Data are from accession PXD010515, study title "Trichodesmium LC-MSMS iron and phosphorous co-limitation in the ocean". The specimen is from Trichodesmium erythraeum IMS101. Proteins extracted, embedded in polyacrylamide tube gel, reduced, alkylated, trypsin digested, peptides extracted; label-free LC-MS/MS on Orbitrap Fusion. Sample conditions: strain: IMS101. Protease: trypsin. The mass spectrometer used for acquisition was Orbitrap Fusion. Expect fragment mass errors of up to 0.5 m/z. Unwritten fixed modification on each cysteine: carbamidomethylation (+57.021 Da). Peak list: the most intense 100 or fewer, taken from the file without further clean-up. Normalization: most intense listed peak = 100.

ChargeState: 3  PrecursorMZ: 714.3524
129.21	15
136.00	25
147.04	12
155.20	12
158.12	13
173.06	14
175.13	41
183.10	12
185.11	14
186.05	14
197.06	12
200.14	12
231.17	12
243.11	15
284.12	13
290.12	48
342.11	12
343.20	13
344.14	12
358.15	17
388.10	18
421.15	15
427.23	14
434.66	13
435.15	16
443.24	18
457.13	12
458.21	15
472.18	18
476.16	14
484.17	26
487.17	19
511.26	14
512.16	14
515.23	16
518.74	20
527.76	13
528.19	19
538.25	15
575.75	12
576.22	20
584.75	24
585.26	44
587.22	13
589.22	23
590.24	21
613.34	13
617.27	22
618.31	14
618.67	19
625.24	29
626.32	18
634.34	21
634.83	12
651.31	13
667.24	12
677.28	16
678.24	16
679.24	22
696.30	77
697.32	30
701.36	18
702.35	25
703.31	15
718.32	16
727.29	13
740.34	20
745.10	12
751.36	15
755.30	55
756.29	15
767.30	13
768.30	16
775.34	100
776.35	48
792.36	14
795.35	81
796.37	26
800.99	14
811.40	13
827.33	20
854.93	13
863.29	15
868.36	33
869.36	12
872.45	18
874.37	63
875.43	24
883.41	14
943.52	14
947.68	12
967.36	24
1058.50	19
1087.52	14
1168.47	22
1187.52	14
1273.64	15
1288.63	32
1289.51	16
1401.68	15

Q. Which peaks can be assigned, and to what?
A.
136.00 Y immonium
175.13 y1
290.12 y2
434.66 b7 2+
476.16 y4
484.17 b8 2+
487.17 b4 or y9 2+
528.19 b9 2+
584.75 b10 2+
589.22 y5
634.34 b11 2+
718.32 y6
727.29 a6
755.30 b6
756.29 b6 isotope
775.34 y7
776.35 y7 isotope
868.36 b7
869.36 b7 isotope
874.37 y8
875.43 y8 isotope
967.36 b8
1087.52 y10
1168.47 b10
1273.64 y12

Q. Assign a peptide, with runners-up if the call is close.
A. {"YSHVMHIVSNVVGELADDR": "near certain"}

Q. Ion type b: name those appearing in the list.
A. b6, b7, b8, b9, b10 and b11.

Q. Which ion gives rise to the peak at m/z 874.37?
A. Assignment for m/z 874.37: y8, i.e. the last 8 residues (VGELADDR), charge 1+.